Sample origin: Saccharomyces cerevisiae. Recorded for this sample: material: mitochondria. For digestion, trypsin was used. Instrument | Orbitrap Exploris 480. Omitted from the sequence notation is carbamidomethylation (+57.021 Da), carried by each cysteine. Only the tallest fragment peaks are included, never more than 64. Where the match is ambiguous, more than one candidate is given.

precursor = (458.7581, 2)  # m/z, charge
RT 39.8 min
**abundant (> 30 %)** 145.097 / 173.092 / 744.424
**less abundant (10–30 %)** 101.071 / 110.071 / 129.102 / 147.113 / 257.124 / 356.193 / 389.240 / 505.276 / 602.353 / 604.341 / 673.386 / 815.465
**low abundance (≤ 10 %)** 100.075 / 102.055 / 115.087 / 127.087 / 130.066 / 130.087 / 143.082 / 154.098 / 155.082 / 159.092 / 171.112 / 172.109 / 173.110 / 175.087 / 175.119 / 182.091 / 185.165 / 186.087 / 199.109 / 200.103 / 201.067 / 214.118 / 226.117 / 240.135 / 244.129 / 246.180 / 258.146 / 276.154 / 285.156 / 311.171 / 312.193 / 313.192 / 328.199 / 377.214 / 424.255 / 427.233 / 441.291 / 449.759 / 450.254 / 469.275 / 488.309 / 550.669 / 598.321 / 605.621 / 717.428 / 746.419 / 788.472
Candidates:
- TAAANVIEK (prob. 0.99)
Modifications: none
Elemental formula: C39H69N11O14
Theoretical neutral mass: 915.5025 Da
Share of listed intensity explained: 73%
Bonds covered: 8 of 8
Protein: Citrate/oxoglutarate carrier protein (YHM2, Q04013)
Protein's organism: Saccharomyces cerevisiae
Fragment annotation:
y1 +K: 147.113
y2 +E: 276.154
y3 +I: 389.240
y4 +V: 488.309
y5 +N: 602.353
y6 +A: 673.386
y7 +A: 744.424
y8 +A: 815.465
b2 +TA: 173.092
b3 +A: 244.129
y1-H2O: 129.102
y1-NH3: 130.087
y2-H2O: 258.146
b2-H2O: 155.082
b3-H2O: 226.117
a2: 145.097
p-H2O²⁺: 449.759
internal AA-CO: 115.087
internal AA: 143.082
internal AN: 186.087
internal NV: 214.118
internal AAN: 257.124
internal ANV: 285.156
internal AANV: 356.193
imm. E: 102.055